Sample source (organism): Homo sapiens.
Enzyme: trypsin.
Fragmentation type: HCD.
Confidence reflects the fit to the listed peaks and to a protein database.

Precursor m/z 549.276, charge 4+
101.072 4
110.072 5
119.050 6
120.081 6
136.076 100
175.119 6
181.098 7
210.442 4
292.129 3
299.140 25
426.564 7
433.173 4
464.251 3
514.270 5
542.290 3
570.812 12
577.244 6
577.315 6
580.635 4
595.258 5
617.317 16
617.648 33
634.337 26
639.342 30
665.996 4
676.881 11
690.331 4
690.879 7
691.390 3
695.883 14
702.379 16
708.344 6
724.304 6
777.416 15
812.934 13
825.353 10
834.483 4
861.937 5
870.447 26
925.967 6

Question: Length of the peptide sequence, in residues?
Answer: Residue count: 17.

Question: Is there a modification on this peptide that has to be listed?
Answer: Yes. Mods: deamidation on N4.

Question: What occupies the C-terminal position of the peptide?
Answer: R = arginine.

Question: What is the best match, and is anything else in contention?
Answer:
#1 YYQN(deam)AYLHLRPFYSTTR | 0.95

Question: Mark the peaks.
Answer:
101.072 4 imm(Q)
110.072 5 imm(H)
119.050 6 ?
120.081 6 imm(F)
136.076 100 imm(Y)
175.119 6 y1
181.098 7 ?
210.442 4 ?
292.129 3 YQ internal
299.140 25 a2
426.564 7 y10 3+
433.173 4 ?
464.251 3 y4
514.270 5 y8 2+
542.290 3 y13 3+
570.812 12 y9 2+
577.244 6 ?
577.315 6 ?
580.635 4 y14 3+
595.258 5 ?
617.317 16 ?
617.648 33 ?
634.337 26 ?
639.342 30 y10 2+
665.996 4 ?
676.881 11 ?
690.331 4 ?
690.879 7 ?
691.390 3 ?
695.883 14 y11 2+
702.379 16 ?
708.344 6 ?
724.304 6 ?
777.416 15 y12 2+
812.934 13 y13 2+
825.353 10 ?
834.483 4 ?
861.937 5 y14-NH3 2+
870.447 26 y14 2+
925.967 6 y15-NH3 2+

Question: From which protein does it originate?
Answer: Alpha-2-macroglobulin-like protein 1 (A2ML1, A8K2U0), residues 434 to 450.

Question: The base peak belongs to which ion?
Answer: m/z 136.076 is identified as imm(Y), representing the immonium ion of tyrosine.

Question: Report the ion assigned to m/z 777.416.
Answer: The peak at m/z 777.416 is the ion y12 2+, which here means the last 12 residues (YLHLRPFYSTTR), charge 2+.